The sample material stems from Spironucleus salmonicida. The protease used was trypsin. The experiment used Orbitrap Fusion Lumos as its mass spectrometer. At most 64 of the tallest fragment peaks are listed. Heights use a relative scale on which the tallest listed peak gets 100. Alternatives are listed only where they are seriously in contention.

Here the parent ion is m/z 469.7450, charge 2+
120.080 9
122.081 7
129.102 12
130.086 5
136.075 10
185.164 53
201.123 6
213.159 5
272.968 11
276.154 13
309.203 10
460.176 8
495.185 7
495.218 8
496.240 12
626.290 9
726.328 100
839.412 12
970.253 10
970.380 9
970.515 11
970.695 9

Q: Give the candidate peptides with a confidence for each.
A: VITEGYEK
Match probability: 0.98

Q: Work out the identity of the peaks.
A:
- y1-H2O, 129.102
- y1-NH3, 130.086
- imm. Y, 136.075
- a2, 185.164
- b2, 213.159
- y2, 276.154
- y4, 496.240
- y6, 726.328
- y7, 839.412